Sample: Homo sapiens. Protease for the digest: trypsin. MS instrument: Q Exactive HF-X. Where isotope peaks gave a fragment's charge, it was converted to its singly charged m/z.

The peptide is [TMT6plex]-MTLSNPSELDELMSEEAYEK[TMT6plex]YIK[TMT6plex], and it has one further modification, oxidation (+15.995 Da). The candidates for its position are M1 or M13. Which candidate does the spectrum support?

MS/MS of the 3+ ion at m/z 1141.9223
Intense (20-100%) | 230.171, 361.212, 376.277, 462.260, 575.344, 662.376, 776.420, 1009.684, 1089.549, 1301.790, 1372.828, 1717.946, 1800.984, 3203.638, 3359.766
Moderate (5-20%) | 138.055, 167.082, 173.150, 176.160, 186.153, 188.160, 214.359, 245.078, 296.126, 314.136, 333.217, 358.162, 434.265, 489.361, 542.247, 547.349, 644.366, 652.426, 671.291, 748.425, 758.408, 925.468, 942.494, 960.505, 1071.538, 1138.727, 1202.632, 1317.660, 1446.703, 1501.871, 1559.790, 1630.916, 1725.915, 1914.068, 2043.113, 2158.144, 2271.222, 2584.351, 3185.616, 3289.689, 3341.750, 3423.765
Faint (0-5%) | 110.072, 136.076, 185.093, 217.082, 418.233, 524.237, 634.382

On the basis of b2 at 462.260, b4 at 662.376 and b5 at 776.420, the site that fits is M13, not M1. Site assignment: M13 ([TMT6plex]-MTLSNPSELDELM[Oxidation]SEEAYEK[TMT6plex]YIK[TMT6plex]).

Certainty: 0.99
Fragment annotation: [(136.076, "immonium Y"), (167.082, "internal-PS-H2O"), (185.093, "internal-PS"), (217.082, "internal-SE"), (230.171, "whole tag"), (245.078, "internal-DE"), (296.126, "internal-PSE-H2O"), (314.136, "internal-PSE"), (333.217, "a1"), (358.162, "internal-ELD"), (361.212, "b1"), (376.277, "y1"), (434.265, "a2"), (462.260, "b2"), (489.361, "y2"), (542.247, "internal-PSELD"), (547.349, "a3"), (575.344, "b3"), (634.382, "a4"), (644.366, "b4-H2O"), (652.426, "y3"), (662.376, "b4"), (671.291, "internal-PSELDE"), (748.425, "a5"), (758.408, "b5-H2O"), (776.420, "b5"), (942.494, "b7-H2O"), (960.505, "b7"), (1009.684, "y4"), (1071.538, "b8-H2O"), (1089.549, "b8"), (1138.727, "y5"), (1202.632, "b9"), (1301.790, "y6"), (1317.660, "b10"), (1372.828, "y7"), (1446.703, "b11"), (1501.871, "y8"), (1559.790, "b12"), (1630.916, "y9"), (1717.946, "y10"), (1800.984, "y11-CH4SO"), (1914.068, "y12-CH4SO"), (2043.113, "y13-CH4SO"), (2158.144, "y14-CH4SO"), (2271.222, "y15-CH4SO"), (2584.351, "y18-CH4SO"), (3423.765, "p")]